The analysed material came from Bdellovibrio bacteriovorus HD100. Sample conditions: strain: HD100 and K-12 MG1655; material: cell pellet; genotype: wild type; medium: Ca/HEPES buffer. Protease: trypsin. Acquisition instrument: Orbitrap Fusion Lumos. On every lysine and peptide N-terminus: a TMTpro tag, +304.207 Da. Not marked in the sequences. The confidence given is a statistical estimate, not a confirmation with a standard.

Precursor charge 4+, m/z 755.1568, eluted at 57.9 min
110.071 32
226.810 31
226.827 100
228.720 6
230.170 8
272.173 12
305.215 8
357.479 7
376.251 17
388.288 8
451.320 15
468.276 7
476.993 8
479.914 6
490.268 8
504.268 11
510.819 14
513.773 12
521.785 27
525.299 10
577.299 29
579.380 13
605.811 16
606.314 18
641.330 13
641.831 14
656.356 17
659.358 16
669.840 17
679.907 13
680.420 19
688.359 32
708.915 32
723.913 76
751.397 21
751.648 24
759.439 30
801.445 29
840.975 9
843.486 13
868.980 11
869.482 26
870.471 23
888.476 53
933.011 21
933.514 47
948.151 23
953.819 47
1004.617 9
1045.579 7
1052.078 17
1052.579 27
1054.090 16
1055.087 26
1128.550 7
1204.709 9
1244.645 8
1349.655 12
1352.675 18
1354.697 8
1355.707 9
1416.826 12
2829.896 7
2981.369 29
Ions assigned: Imm-H = 110.071, y2 = 272.173, intact tag = 305.215, b1 = 468.276, b6-H2O(2+) = 504.268, b2 = 525.299, b7(2+) = 577.299, b8(2+) = 605.811, b8(2+)+i = 606.314, b9(2+) = 641.330, b9(2+)+i = 641.831, b10(2+) = 669.840, y10(2+) = 679.907, b3 = 688.359, b4 = 801.445, y14(2+) = 868.980, b5-H2O = 870.471, b5 = 888.476, y16(2+) = 933.011, y16(2+)+i = 933.514, y6 = 1004.617
Top hit: YGYLSHQGAGYTGPGSLTAQKPR
Estimated confidence: confident, 99%
Runners-up: n/a
Theoretical neutral mass: 3016.6016 Da; Precursor mass error: -1.2 ppm; Source protein: Cell wall surface anchor family protein (Bd0884, Q6MPH0); Neutral mass: 3016.598 Da